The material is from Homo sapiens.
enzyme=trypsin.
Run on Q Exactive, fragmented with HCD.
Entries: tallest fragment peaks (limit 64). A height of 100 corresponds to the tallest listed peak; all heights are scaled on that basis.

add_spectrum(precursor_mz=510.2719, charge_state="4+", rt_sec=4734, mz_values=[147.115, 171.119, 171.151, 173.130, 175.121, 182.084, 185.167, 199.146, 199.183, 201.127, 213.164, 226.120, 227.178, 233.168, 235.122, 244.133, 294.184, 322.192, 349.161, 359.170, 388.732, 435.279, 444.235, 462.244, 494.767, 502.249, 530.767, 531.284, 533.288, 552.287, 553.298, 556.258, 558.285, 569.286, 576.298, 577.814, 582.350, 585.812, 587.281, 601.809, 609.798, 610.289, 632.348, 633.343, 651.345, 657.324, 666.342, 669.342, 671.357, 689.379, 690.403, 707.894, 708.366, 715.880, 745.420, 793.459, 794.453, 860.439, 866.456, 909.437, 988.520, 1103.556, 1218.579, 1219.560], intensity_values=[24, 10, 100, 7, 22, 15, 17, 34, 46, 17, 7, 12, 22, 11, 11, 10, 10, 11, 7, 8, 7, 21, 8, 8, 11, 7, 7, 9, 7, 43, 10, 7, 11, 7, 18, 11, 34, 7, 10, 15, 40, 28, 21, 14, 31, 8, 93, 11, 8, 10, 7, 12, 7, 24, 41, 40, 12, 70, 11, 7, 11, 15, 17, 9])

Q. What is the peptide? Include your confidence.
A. HPNLNLFAAGHDGGMIVFK
How sure: very high

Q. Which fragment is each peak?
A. y1 (147.12), y2 (294.18), y8 (866.46), y9^2+ (502.25), y10^2+ (530.77), y12^2+ (601.81), b2 (235.12), b3 (349.16), b4 (462.24), b5 (576.30), b6 (689.38), y13-H2O^2+ (666.34), b4-H2O (444.24), b5-H2O (558.29), b6-H2O (671.36)

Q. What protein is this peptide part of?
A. Coatomer subunit alpha (COPA, P53621), residues 300 to 318.